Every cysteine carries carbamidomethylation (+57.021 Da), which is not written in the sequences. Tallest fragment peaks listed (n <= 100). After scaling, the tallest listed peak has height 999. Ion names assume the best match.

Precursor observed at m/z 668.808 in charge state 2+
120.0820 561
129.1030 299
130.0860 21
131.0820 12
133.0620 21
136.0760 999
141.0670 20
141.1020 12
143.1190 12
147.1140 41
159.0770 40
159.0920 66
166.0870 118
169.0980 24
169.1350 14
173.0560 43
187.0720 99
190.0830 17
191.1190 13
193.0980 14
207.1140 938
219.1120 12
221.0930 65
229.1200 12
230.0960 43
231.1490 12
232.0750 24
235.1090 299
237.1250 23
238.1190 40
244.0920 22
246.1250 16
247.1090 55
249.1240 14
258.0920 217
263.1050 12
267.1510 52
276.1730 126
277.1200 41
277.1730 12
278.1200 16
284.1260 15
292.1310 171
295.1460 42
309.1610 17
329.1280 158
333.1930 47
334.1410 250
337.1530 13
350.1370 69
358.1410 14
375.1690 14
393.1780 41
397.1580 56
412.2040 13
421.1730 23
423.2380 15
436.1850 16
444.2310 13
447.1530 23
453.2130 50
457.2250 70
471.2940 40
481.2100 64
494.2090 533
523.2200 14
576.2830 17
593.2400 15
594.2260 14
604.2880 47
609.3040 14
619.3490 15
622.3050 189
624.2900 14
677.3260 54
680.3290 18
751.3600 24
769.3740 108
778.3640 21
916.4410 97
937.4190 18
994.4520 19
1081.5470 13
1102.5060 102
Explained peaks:
ion	m/z
immonium F	120.0820
immonium Y	136.0760
internal-GE-CO	159.0770
y1	166.0870
internal-GE	187.0720
internal-YG-CO	193.0980
a2	207.1140
y2-H2O	219.1120
internal-YG	221.0930
internal-PC-CO	230.0960
internal-CA	232.0750
b2	235.1090
y2	237.1250
internal-EF-CO	249.1240
internal-PC	258.0920
internal-FF-CO	267.1510
internal-FK	276.1730
internal-EF	277.1200
b3	292.1310
internal-FF	295.1460
internal-PCA	329.1280
internal-GEF	334.1410
internal-YGE	350.1370
a4	393.1780
y3	397.1580
b4	421.1730
internal-FFK	423.2380
internal-KPCA	457.2250
internal-GEFF	481.2100
y4	494.2090
y5	622.3050
y10-H2O++	624.2900
y6	769.3740
y7	916.4410
y9	1102.5060
Possible identities:
- AYGEFFKPCAF | 99%
Mods: only the fixed ones; Formula: C65H85N13O16S; Calculated mass: 1335.5958 Da; Intensity explained: 80%; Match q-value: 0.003

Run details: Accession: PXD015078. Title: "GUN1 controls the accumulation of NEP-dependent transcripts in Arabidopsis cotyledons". Taxon: Arabidopsis thaliana. The sample: strain: Col-0; genotype: wild type; material: seedlings (cotyledons); treatment: lincomycin; time: 6 days after sowing; extract: soluble protein fraction. Protease used: trypsin. What were the spectra measured on? Q Exactive.